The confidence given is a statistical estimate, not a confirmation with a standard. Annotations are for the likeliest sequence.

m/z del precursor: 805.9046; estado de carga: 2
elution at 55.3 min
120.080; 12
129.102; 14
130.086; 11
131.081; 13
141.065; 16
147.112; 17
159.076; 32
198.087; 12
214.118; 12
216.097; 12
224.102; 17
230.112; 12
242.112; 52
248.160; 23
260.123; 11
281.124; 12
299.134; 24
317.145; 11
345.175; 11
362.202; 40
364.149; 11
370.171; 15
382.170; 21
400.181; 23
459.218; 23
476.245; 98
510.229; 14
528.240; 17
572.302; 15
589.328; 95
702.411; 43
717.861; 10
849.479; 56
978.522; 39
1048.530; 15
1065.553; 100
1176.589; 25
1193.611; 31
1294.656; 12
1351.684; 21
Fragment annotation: 147.112 y(1) +K; 248.160 y(2) +T; 362.202 y(3) +N; 476.245 y(4) +N; 589.328 y(5) +I; 702.411 y(6) +I; 849.479 y(7) +F; 978.522 y(8) +E; 1065.553 y(9) +S; 1193.611 y(10) +Q; 1294.656 y(11) +T; 1351.684 y(12) +G; 159.076 b(2) +GT; 260.123 b(3) +T; 317.145 b(4) +G; 129.102 y(1)-H2O; 130.086 y(1)-NH3; 345.175 y(3)-NH3; 459.218 y(4)-NH3; 572.302 y(5)-NH3; 1048.530 y(9)-NH3; 1176.589 y(10)-NH3; 717.861 y(13)-H2O²⁺; 141.065 b(2)-H2O; 242.112 b(3)-H2O; 299.134 b(4)-H2O; 400.181 b(5)-H2O; 528.240 b(6)-H2O; 131.081 a(2); 198.087 internal QS-H2O; 216.097 internal QS; 230.112 internal TQ; 364.149 internal SEF; 120.080 Imm-F
Candidates, best first:
#1 GTTGTQSEFIINNTK (99%)
Mods: none; Error: -0.1 ppm; Matched intensity: 91%; Bond coverage: 13 of 14; Source protein: Filamin B (FLNB, A0A671XU40); Organism: Sparus aurata; Precursor neutral mass: 1609.795 Da; Residues whose order the peaks leave open: G1-T2

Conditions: The sample material stems from Sparus aurata. Sample details: material: skin mucus; treatment: hypoxia. Proteolytic enzyme: trypsin. Instrument | Q Exactive.